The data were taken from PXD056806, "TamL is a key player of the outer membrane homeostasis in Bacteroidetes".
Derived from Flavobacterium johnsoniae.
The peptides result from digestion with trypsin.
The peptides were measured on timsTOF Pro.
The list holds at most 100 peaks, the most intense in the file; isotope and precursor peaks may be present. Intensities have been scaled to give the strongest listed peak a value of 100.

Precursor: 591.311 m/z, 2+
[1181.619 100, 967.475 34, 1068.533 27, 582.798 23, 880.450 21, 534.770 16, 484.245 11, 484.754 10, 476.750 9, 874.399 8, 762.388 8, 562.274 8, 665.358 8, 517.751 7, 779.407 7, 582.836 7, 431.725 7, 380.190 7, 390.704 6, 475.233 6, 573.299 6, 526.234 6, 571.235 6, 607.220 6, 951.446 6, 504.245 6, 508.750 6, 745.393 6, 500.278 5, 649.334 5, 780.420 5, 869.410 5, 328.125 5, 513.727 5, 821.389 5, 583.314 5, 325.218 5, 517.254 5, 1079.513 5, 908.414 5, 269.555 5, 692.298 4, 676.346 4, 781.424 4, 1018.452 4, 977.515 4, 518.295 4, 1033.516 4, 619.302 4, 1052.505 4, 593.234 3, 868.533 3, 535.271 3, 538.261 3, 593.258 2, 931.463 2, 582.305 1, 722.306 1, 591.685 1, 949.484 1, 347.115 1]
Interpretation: ITSTNFENKK
Assignment confidence: firm
Formula: C51H84N14O18; Theoretical neutral mass: 1180.6088 Da; Bonds covered: 6 of 9; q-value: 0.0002; Precursor neutral mass: 1180.607 Da
Peak annotations: y7-H2O++ 431.725, y8-H2O++ 475.233, y8++ 484.245, y4-H2O 500.278, b5 517.254, y4 518.295, y9++ 534.770, y9++ isotope 535.271, precursor-H2O++ 582.305, precursor-NH3++ 582.798, y5 665.358, y6-NH3 762.388, y6 779.407, y7 880.450, y8-H2O 949.484, y8 967.475, y9 1068.533, precursor 1181.619